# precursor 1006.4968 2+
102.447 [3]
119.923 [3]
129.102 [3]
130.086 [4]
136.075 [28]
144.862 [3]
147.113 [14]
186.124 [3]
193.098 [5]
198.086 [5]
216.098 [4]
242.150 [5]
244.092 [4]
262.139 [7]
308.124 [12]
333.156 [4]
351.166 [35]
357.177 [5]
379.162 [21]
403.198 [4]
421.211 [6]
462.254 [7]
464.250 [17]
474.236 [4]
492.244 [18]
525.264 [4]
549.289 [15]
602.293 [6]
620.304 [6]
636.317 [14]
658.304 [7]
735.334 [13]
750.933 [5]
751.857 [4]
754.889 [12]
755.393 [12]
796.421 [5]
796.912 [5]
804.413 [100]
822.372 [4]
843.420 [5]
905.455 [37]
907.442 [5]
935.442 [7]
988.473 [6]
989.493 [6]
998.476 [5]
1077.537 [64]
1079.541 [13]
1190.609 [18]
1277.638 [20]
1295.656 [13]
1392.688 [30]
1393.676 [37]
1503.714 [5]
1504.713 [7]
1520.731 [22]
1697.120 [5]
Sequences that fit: {"ASGYLQDSLATTPASSSIDK": "confident, 99%"}
PTMs: none
Monoisotopic mass: 2010.9746 Da
Intensity explained: 78%
Bond coverage: 14 of 19
Protein's organism: Homo sapiens
Marked peaks:
129.10 → y1-H2O
130.09 → y1-NH3
136.08 → imm Y
147.11 → y1
198.09 → b3-H2O
216.10 → b3
242.15 → internal LQ
244.09 → internal QD
262.14 → y2
308.12 → internal SGY
351.17 → a4
357.18 → internal LQD
379.16 → b4
462.25 → y4
464.25 → a5
474.24 → b5-H2O
492.24 → b5
549.29 → y5
602.29 → b6-H2O
620.30 → b6
636.32 → y6
735.33 → b7
751.86 → y15-H2O++
804.41 → y8
822.37 → b8
905.46 → y9
935.44 → b9
988.47 → b10-H2O
989.49 → y10-NH3
1077.54 → y11
1190.61 → y12
1277.64 → y13
1392.69 → y14
1503.71 → y15-NH3
1504.71 → y15-NH3 M+1
1520.73 → y15

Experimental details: Sample origin: Homo sapiens. The sample: method: Q Exactive, LC-MS/MS. Enzyme used for proteolysis: trypsin. These are HCD spectra.